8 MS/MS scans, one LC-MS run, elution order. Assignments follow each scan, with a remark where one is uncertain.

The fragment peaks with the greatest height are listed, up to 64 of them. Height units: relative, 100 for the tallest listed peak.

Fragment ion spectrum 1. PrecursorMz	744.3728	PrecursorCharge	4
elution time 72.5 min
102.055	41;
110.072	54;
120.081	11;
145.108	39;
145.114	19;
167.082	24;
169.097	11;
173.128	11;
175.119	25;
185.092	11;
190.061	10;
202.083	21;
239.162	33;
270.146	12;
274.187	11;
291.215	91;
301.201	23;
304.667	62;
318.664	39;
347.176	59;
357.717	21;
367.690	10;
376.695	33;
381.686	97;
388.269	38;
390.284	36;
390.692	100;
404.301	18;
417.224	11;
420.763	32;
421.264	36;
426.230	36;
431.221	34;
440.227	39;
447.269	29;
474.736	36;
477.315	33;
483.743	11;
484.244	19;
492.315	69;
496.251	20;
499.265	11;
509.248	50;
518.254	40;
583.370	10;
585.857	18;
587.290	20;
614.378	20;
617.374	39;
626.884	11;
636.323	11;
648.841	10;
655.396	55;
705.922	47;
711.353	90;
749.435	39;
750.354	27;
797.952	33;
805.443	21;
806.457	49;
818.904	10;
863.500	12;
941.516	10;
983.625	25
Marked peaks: 110.072 imm. H | 145.108 tag ion | 167.082 int(PS-H2O) | 185.092 int(PS) | 202.083 int(NS) | 239.162 y3^2 | 274.187 y1-NH3 | 291.215 y1 | 318.664 b5-H3PO4^2 | 347.176 b6-H3PO4^2 | 390.284 y2 | 390.692 b7-H3PO4^2 | 440.227 b8-H3PO4^2 | 477.315 y3 | 483.743 b9-H3PO4^2 | 484.244 b9-H3PO4^2 isotope | 492.315 y6^2 | 499.265 b4-H3PO4 | 583.370 y8-H3PO4^2 | 614.378 y4 | 626.884 y9-H3PO4^2 | 636.323 b5-H3PO4 | 655.396 y10-H3PO4^2 | 705.922 y11-H3PO4^2 | 749.435 y12-H3PO4^2 | 806.457 y13-H3PO4^2 | 983.625 y6
Call: (itraq4)-ST(ph)PSHGSVSSLNSTGSLS(ph)PK(itraq4)HSVK(itraq4) picked at isotope +1 (prob. 35%); alternatively (itraq4)-S(ph)TPSHGSVSSLNSTGSLS(ph)PK(itraq4)HSVK(itraq4) picked at isotope +1 (prob. 25%); alternatively (itraq4)-STPS(ph)HGSVSSLNSTGSLS(ph)PK(itraq4)HSVK(itraq4) picked at isotope +1 (prob. 20%)

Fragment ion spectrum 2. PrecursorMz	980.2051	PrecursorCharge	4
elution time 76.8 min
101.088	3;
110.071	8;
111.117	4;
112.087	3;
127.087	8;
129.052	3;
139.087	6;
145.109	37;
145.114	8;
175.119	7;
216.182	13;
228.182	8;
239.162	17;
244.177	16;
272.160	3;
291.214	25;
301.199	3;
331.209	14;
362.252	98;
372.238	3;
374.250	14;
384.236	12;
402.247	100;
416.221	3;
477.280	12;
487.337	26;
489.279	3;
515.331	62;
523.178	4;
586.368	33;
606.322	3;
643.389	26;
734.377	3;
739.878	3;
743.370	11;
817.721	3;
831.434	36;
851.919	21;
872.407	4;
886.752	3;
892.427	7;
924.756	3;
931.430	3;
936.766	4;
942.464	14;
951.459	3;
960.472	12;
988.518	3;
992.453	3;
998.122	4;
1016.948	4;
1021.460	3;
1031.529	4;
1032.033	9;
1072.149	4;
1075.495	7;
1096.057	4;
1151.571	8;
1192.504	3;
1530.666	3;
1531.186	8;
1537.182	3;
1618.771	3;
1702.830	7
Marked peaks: 145.109 tag ion | 216.182 a1 | 244.177 b1 | 272.160 int(SAL) | 291.214 y1 | 331.209 b2 | 362.252 y2 | 374.250 a3 | 384.236 b3-H2O | 402.247 b3 | 416.221 y6^2 | 477.280 y3 | 487.337 a4 | 489.279 int(ESK(itraq4)) | 515.331 b4 | 586.368 b5 | 606.322 y4 | 643.389 b6 | 734.377 y5 | 743.370 int(PEK(itraq4)ED) | 831.434 y6 | 851.919 y12^2 | 872.407 int(PEK(itraq4)EDE) | 942.464 y7-H2O | 960.472 y7 | 1031.529 y14^2 | 1032.033 y14^2 isotope | 1075.495 y8 | 1096.057 y15^2 | 1151.571 y16-H2O^2 | 1702.830 y12
Call: (itraq4)-VSALAGPS(ph)SDDENEEESK(itraq4)PEK(itraq4)EDEPQEDAK(itraq4) picked at isotope +2 (prob. 45%); alternatively (itraq4)-VSALAGPSS(ph)DDENEEESK(itraq4)PEK(itraq4)EDEPQEDAK(itraq4) picked at isotope +2 (prob. 35%); alternatively (itraq4)-VSALAGPS(ph)SDDEN(deam)EEESK(itraq4)PEK(itraq4)EDEPQEDAK(itraq4) picked at isotope +1 (prob. 10%)
Protein match: E3 ubiquitin-protein ligase HECTD1 (Hectd1, Q69ZR2)
Protein's organism: Mus musculus

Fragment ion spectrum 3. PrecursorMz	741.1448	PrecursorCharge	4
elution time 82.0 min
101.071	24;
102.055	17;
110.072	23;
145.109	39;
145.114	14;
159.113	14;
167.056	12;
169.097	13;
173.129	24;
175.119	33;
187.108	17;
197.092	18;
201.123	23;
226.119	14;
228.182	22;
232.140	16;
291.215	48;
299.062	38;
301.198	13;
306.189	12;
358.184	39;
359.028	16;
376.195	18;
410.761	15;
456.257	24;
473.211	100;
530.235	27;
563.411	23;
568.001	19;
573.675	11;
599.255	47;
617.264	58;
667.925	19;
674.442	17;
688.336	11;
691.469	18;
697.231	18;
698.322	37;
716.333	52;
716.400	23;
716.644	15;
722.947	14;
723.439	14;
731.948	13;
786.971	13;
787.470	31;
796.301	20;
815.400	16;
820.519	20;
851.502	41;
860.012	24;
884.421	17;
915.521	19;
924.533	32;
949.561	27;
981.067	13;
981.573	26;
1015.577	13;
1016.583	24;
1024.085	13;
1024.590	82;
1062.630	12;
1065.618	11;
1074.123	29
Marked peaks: 101.071 imm. Q | 102.055 imm. E | 145.109 tag ion | 159.113 int(VS-CO) | 169.097 int(VS-H2O) | 173.129 int(SL-CO) | 187.108 int(VS) | 201.123 int(SL) | 232.140 b1 | 291.215 y1 | 358.184 b3-H2O | 376.195 b3 | 410.761 y4^2 | 473.211 b4-H2O | 530.235 b5-H2O | 563.411 y2 | 573.675 y10^3 | 617.264 b6-H3PO4 | 667.925 y7^2 | 674.442 y3-NH3 | 691.469 y3 | 697.231 b6-H2O | 716.333 b7-H3PO4 | 716.400 precursor-H3PO4^4 | 716.644 precursor-H3PO4^4 isotope | 722.947 y8-H2O^2 | 723.439 y8-NH3^2 | 731.948 y8^2 | 786.971 y9-H2O^2 | 787.470 y9-NH3^2 | 796.301 b7-H2O | 815.400 b8-H3PO4 | 820.519 y4 | 851.502 y10-NH3^2 | 860.012 y10^2 | 915.521 y11-H2O^2 | 924.533 y11^2 | 949.561 y5 | 981.067 y12^2 | 981.573 y12^2 isotope | 1015.577 y13-H2O^2 | 1024.590 y13^2 | 1062.630 y6 | 1065.618 y14-NH3^2 | 1074.123 y14^2
Call: (itraq4)-SGSN(deam)GS(ph)VVSLEQQQK(itraq4)IEEQK(itraq4)K(itraq4) picked at isotope +1 (prob. 90%)
Mods: an iTRAQ 4-plex tag on the N-terminus, deamidation on N4, phosphorylation on S6, an iTRAQ 4-plex tag on K15, an iTRAQ 4-plex tag on K20 and an iTRAQ 4-plex tag on K21
Formula: C111[13C]12H211N32[15N]4O45P
Monoisotopic mass: 2959.5351 Da
Intensity explained: 74%
Protein match: Kinesin-like protein KIF7 (Kif7, B7ZNG0)
Protein's organism: Mus musculus
Order taken from the database: G2-S3, N4-V7

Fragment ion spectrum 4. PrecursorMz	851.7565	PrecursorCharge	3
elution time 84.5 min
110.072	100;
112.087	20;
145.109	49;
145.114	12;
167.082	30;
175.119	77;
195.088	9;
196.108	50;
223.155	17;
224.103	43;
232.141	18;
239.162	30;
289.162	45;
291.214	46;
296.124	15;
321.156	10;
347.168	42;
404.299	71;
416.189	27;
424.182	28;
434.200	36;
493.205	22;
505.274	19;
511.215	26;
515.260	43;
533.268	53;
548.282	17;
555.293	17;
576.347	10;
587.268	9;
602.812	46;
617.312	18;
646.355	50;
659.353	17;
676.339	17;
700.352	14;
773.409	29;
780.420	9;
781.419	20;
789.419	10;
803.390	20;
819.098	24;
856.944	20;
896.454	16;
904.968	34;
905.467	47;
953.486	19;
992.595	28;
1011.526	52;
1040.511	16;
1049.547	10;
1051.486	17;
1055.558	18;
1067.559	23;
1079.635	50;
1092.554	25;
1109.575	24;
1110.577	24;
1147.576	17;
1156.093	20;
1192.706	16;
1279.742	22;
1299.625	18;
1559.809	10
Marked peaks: 110.072 imm. H | 112.087 imm. R-NH3 | 145.109 tag ion | 175.119 y1 | 232.141 b1 | 289.162 y2 | 347.168 b2 | 416.189 b3-H2O | 434.200 b3 | 505.274 a4 | 515.260 b4-H2O | 533.268 b4 | 548.282 b10^2 | 555.293 y10-H3PO4^2 | 587.268 int(PASHGH) | 646.355 b5 | 904.968 y17-H3PO4^2 | 905.467 y17-H3PO4^2 isotope | 1109.575 y10-H3PO4 | 1110.577 y10-H3PO4 isotope
Call: (itraq4)-SDSVLPASHGHLPQAGS(ph)LERNR picked at isotope +1 (prob. 80%); alternatively (itraq4)-SDSVLPAS(ph)HGHLPQAGSLERNR picked at isotope +1 (prob. 10%)
Protein match: Misshapen-like kinase 1 (Mink1, Q9JM52)
Protein's organism: Mus musculus

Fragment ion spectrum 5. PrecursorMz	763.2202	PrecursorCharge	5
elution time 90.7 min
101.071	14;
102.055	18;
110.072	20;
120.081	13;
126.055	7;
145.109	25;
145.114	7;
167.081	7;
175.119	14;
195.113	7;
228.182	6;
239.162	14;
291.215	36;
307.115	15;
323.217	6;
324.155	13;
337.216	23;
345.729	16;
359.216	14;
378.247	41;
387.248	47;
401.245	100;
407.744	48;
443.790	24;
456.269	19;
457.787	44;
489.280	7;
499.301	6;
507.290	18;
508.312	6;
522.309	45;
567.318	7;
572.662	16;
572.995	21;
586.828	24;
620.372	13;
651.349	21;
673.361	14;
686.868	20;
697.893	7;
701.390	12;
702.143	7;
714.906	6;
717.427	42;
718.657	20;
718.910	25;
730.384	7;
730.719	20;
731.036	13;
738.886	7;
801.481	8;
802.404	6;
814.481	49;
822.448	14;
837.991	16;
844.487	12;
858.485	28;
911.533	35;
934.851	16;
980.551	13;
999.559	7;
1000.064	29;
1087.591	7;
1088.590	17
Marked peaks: 101.071 imm. Q | 102.055 imm. E | 145.109 tag ion | 195.113 int(PP) | 291.215 y1 | 324.155 int(PPE) | 337.216 b3^2 | 359.216 y5^2 | 378.247 y2 | 401.245 b4^2 | 407.744 y6^2 | 456.269 y7^2 | 457.787 b5^2 | 489.280 y3-H2O | 499.301 int(PEK(itraq4)) | 507.290 y3 | 522.309 b6^2 | 572.662 b11^3 | 572.995 b11^3 isotope | 586.828 b7^2 | 620.372 y4 | 651.349 b8^2 | 686.868 b9^2 | 717.427 y5 | 801.481 b4 | 814.481 y6 | 822.448 int(PPEPEK(itraq4)) | 837.991 y13-H3PO4^2 | 858.485 b11^2 | 911.533 y7 | 980.551 y8-H3PO4 | 999.559 y16-H3PO4^2 | 1000.064 y16-H3PO4^2 isotope
Call: (itraq4)-K(itraq4)QQQLEEEAAK(itraq4)PPEPEK(itraq4)PVS(ph)PPPIESK(itraq4) picked at isotope +1 (prob. 99%)
Mods: an iTRAQ 4-plex tag on the N-terminus, an iTRAQ 4-plex tag on K1, an iTRAQ 4-plex tag on K11, an iTRAQ 4-plex tag on K17, phosphorylation on S20 and an iTRAQ 4-plex tag on K27
Formula: C153[13C]15H277N39[15N]5O53P
Monoisotopic mass: 3810.0425 Da
Intensity explained: 67%
Protein match: Nuclear receptor corepressor 2 (Ncor2, Q9WU42)
Protein's organism: Mus musculus
Order taken from the database: K1-Q3, A10-K11, P12-S20

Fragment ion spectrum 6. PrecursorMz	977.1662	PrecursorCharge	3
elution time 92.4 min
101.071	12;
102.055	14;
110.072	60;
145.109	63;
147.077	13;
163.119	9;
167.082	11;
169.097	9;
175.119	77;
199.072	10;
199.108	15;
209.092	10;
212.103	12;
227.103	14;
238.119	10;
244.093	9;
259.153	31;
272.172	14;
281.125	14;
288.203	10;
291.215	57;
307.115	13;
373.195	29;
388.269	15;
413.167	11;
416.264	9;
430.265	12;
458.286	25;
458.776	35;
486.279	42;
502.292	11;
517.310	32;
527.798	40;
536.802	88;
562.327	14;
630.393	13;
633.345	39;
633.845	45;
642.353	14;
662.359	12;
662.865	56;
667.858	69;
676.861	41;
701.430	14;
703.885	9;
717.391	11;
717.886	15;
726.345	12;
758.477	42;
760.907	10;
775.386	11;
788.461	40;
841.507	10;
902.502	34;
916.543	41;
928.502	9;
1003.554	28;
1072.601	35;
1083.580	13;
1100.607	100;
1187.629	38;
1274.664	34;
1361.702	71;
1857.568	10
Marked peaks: 101.071 imm. Q | 145.109 tag ion | 175.119 y1 | 199.108 int(PT) | 212.103 int(PN) | 259.153 b1 | 288.203 y2 | 373.195 b2 | 416.264 y3 | 430.265 b5^2 | 458.286 a3 | 458.776 b6^2 | 486.279 b3 | 502.292 b7^2 | 517.310 y4 | 536.802 b8-H3PO4^2 | 630.393 y5 | 642.353 b10-H3PO4^2 | 701.430 y6 | 726.345 b11-NH3^2 | 758.477 b4 | 775.386 b12-H2O^2 | 788.461 y7 | 841.507 b5-H2O | 902.502 y8 | 916.543 b6 | 1003.554 y9 | 1072.601 b8-H3PO4 | 1083.580 y10-NH3 | 1100.607 y10 | 1187.629 y11 | 1274.664 y12 | 1361.702 y13
Call: (itraq4)-NNIK(itraq4)TGSS(ph)PNSVSSSPTNSAITQLR picked at isotope +1 (prob. 95%)
Mods: an iTRAQ 4-plex tag on the N-terminus, an iTRAQ 4-plex tag on K4 and phosphorylation on S8
Formula: C112[13C]6H203N36[15N]2O46P
Monoisotopic mass: 2927.4593 Da
Intensity explained: 61%
Protein match: Zinc finger E-box-binding homeobox 2 (Zeb2, Q9R0G7)
Protein's organism: Mus musculus
Order taken from the database: S8-V12

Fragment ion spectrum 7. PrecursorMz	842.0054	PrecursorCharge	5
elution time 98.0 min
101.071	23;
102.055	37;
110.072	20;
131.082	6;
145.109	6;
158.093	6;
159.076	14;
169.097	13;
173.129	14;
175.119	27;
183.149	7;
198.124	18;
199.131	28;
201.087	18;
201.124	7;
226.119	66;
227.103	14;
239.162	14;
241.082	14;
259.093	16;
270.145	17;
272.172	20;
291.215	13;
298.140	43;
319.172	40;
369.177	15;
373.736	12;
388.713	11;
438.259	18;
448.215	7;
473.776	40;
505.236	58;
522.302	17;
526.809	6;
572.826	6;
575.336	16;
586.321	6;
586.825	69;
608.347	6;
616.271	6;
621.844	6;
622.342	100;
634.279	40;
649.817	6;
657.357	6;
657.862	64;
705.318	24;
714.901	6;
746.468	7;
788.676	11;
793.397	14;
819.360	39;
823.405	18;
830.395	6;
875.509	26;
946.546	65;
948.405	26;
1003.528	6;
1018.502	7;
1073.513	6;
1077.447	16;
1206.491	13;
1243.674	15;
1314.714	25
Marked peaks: 101.071 imm. Q | 102.055 imm. E | 131.082 int(SA-CO) | 145.109 tag ion | 158.093 y1-NH3 | 159.076 int(SA) | 169.097 int(AP) | 173.129 int(IS-CO) | 175.119 y1 | 198.124 int(PQ-CO) | 201.087 int(EA) | 201.124 int(IS) | 226.119 int(PQ) | 227.103 int(PE) | 241.082 int(EE-H2O) | 259.093 int(EE) | 298.140 int(EAP) | 319.172 y3 | 369.177 int(APEA) | 373.736 b4^2 | 438.259 b5^2 | 448.215 y4 | 473.776 b6^2 | 505.236 y5 | 522.302 b7^2 | 586.825 b8^2 | 616.271 y6-H2O | 622.342 b9^2 | 634.279 y6 | 657.862 b10^2 | 705.318 y7 | 746.468 b4 | 819.360 y8 | 875.509 b5 | 946.546 b6 | 948.405 y9 | 1077.447 y10 | 1206.491 y11 | 1243.674 b9 | 1314.714 b10
Call: (itraq4)-SK(itraq4)IEEAPEAAPQPSQARPSS(ph)PISLSAEEENAEGEGSR picked at isotope +2 (prob. 40%); alternatively (itraq4)-SK(itraq4)IEEAPEAAPQPSQARPSSPISLS(ph)AEEENAEGEGSR picked at isotope +2 (prob. 15%); alternatively (itraq4)-SK(itraq4)IEEAPEAAPQPSQARPSSPIS(ph)LSAEEENAEGEGSR picked at isotope +2 (prob. 10%); alternatively (itraq4)-SK(itraq4)IEEAPEAAPQPS(ph)QARPSSPISLSAEEENAEGEGSR picked at isotope +2 (prob. 10%)

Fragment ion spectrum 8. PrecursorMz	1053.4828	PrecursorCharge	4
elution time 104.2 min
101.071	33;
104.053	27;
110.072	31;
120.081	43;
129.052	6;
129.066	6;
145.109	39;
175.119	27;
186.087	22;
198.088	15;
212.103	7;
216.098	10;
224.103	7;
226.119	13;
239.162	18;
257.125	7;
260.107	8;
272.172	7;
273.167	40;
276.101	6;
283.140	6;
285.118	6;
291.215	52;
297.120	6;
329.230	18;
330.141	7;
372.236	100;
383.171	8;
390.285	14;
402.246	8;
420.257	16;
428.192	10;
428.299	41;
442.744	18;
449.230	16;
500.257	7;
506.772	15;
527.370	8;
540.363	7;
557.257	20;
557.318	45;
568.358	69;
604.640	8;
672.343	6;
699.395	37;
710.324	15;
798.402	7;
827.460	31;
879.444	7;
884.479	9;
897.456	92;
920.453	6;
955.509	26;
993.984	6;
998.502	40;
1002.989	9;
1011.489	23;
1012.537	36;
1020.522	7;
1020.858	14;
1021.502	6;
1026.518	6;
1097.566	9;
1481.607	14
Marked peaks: 101.071 imm. Q | 104.053 imm. M | 110.072 imm. H | 120.081 imm. F | 129.066 int(GA) | 145.109 tag ion | 186.087 int(QG) | 198.088 int(SQ-H2O) | 212.103 int(PGG) | 216.098 int(SQ) | 226.119 int(QP) | 257.125 int(QGA) | 260.107 int(MQ) | 273.167 b1 | 276.101 int(M(ox)Q) | 283.140 int(QPG) | 291.215 y1 | 330.141 int(QGGS) | 372.236 b2 | 402.246 y2-H2O | 420.257 y2 | 449.230 y6^2 | 540.363 a4 | 557.318 y3 | 568.358 b4 | 672.343 y4 | 699.395 b5 | 827.460 b6 | 879.444 y6-H2O | 884.479 b7 | 897.456 y6 | 955.509 b8 | 998.502 y7 | 1011.489 y18-H3PO4^2 | 1012.537 b9 | 1097.566 y8
Call: (itraq4)-QVPVMQGAGMQGASM(ox)QGGSQPGGFS(ph)PGQSQVTPQDHEK(itraq4) picked at isotope +1 (prob. 60%); alternatively (itraq4)-QVPVMQGAGMQGASM(ox)QGGSQPGGFSPGQS(ph)QVTPQDHEK(itraq4) picked at isotope +1 (prob. 20%)

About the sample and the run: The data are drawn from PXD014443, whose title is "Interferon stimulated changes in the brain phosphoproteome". The biological source of the sample is Mus musculus. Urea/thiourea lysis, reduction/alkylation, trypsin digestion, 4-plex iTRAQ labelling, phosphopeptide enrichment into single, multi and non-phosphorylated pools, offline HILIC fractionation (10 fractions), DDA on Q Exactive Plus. The sample: material: primary astrocytes; extract: singly phosphorylated peptides; fraction: 2. The sample was digested using trypsin.